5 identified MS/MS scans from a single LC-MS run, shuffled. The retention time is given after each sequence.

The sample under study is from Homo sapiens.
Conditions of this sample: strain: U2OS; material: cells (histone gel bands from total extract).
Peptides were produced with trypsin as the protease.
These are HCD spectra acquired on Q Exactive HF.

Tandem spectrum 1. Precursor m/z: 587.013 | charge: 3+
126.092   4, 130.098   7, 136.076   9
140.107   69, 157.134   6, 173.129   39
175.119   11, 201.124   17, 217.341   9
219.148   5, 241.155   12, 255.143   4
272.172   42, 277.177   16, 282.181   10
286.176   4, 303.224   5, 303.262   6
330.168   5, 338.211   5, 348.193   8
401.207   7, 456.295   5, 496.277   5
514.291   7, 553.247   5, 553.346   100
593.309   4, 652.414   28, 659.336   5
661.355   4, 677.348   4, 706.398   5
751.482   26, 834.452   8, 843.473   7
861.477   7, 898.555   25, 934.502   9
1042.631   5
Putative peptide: TVEALYK[Propionyl]FVVPK[Propionyl]PR [0.90]
Peaks accounted for:
ion	m/z
y4	553.346
y2	272.172
a2	173.129
y5	652.414
y6	751.482
y7	898.555
b2	201.124
y4^2+	277.177
y1	175.119
PK[Propionyl] internal	282.181
Y immonium	136.076
YK[Propionyl] internal	348.193
b5	514.291
b7-H2O	843.473
b7	861.477
b4	401.207
b5-H2O	496.277
b6-H2O	659.336
b3	330.168
y3	456.295
b6	677.348
y2-NH3	255.143
Elution time: 64.2 minutes

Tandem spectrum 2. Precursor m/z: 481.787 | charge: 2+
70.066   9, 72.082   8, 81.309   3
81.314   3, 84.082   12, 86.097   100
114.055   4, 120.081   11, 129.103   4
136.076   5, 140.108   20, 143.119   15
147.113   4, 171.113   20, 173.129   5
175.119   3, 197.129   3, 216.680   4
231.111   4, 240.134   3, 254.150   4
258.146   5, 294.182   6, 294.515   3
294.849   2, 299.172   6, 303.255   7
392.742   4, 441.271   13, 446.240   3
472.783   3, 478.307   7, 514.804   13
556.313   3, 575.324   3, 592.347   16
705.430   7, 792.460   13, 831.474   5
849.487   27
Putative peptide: LGSLNK[Propionyl]FK [0.90]
Peaks accounted for:
ion	m/z
L/I immonium	86.097
y7	849.487
b2	171.113
y4	592.347
a2	143.119
y6	792.460
K-NH3 immonium	84.082
F immonium	120.081
y3	478.307
y5	705.430
NK[Propionyl] internal	299.172
y2	294.182
b3	258.146
y7-H2O	831.474
y1-H2O	129.103
y1	147.113
y4-NH3	575.324
precursor-H2O^2+	472.783
b3-H2O	240.134
NK[Propionyl]F internal	446.240
Elution time: 48.5 minutes

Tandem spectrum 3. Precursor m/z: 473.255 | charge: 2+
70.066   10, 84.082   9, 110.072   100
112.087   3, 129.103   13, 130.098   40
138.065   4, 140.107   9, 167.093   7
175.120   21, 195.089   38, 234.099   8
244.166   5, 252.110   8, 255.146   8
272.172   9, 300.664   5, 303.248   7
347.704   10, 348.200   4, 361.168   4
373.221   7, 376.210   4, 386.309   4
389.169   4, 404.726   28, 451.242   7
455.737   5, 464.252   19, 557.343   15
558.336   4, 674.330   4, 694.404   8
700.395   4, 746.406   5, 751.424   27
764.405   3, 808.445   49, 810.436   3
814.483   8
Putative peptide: HGGHK[Propionyl]TPR [0.90]
Peaks accounted for:
ion	m/z
H immonium	110.072
y7	808.445
b2	195.089
y7^2+	404.726
y6	751.424
y1	175.120
precursor-H2O^2+	464.252
y4	557.343
P immonium	70.066
y5^2+	347.704
y2	272.172
y2-NH3	255.146
b3-H2O	234.099
y5	694.404
b3	252.110
a2	167.093
y3	373.221
b4	389.169
R-NH3 immonium	112.087
Elution time: 24.3 minutes

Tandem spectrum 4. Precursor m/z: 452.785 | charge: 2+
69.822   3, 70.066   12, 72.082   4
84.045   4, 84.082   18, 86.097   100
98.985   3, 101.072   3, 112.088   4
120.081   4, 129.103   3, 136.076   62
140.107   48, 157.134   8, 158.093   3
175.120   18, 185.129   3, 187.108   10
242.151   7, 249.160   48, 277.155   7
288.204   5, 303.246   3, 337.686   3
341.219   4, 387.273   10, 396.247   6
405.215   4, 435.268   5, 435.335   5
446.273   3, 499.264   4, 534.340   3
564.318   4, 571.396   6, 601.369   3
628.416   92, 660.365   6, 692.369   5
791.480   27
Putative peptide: LYGK[Propionyl]VLR [0.90]
Peaks accounted for:
ion	m/z
L/I immonium	86.097
y5	628.416
Y immonium	136.076
a2	249.160
y6	791.480
y1	175.120
y3	387.273
GK[Propionyl] internal	242.151
b2	277.155
y6^2+	396.247
y4	571.396
y2	288.204
V immonium	72.082
YGK[Propionyl] internal	405.215
GK[Propionyl]V internal	341.219
R-NH3 immonium	112.088
y1-NH3	158.093
Elution time: 47.1 minutes

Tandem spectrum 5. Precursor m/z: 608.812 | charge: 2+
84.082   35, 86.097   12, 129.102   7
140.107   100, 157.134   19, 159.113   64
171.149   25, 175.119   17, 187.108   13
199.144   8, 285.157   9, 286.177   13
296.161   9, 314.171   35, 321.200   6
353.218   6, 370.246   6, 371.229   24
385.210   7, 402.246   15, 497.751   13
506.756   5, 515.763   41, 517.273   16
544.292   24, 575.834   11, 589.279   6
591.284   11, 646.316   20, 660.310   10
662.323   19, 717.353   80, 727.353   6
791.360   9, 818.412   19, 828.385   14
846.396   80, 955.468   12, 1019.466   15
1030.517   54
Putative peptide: SVK[Propionyl]EAEDNIR [0.90]
Peaks accounted for:
ion	m/z
y7	846.396
y6	717.353
a2	159.113
y8	1030.517
y8^2+	515.763
K[Propionyl]E internal	314.171
b3	371.229
y5	646.316
y1	175.119
y4	517.273
y3	402.246
y7-H2O	828.385
b2	187.108
K[Propionyl]E-CO internal	286.177
L/I immonium	86.097
K[Propionyl]E-H2O internal	296.161
K[Propionyl]EA internal	385.210
b3-H2O	353.218
y8-H2O^2+	506.756
Elution time: 38.4 minutes